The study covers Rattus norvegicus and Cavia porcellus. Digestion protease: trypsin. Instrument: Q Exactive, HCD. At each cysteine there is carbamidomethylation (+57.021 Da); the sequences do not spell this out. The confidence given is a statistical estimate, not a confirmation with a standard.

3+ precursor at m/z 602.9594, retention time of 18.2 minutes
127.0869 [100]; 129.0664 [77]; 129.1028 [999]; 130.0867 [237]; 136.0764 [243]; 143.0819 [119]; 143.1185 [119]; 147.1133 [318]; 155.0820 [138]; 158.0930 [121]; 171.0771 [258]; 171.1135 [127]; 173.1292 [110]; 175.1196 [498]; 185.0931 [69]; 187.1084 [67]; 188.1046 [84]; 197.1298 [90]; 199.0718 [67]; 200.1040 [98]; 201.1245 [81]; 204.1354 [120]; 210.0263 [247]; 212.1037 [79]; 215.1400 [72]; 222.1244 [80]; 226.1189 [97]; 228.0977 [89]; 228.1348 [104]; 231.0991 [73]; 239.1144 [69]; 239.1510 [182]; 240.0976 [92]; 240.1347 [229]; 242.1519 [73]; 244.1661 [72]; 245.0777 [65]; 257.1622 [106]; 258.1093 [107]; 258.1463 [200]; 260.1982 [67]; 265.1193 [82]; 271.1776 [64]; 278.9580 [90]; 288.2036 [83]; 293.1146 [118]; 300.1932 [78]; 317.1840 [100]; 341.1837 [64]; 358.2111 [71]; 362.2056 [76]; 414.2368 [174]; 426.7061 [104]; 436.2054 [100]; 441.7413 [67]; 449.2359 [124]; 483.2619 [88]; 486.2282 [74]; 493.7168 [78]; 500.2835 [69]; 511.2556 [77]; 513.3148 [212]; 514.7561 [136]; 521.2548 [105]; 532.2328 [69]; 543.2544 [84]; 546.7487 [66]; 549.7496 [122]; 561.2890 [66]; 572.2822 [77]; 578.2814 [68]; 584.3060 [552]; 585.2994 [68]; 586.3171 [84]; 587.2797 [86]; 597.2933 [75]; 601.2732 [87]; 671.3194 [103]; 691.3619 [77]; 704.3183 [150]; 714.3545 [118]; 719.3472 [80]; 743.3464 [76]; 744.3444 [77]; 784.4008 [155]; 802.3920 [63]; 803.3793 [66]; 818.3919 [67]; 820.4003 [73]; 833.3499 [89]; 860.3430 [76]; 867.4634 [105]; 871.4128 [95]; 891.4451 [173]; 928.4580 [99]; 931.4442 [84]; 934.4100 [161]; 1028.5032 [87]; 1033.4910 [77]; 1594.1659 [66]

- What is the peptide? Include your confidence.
  QKYEETHAELESSQK
Estimated probability: 99%

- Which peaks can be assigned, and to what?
  y1-H2O: 129.1028
y1-NH3: 130.0867
immonium Y: 136.0764
y1: 147.1133
b2-H2O: 239.1510
b2-NH3: 240.1347
b2: 257.1622
y2-NH3: 258.1463
y3: 362.2056
y4: 449.2359
y9²⁺: 514.7561
b9-H2O²⁺: 549.7496
y5: 578.2814
y6: 691.3619
y7-H2O: 802.3920
y7-NH3: 803.3793
y7: 820.4003
y8: 891.4451
y9: 1028.5032

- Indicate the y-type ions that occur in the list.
  y1, y3, y4, y5, y6, y7, y8 and y9.

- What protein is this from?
  Myosin-2 (Myh2, H0V2N7, Cavia porcellus), residues 1465 to 1479.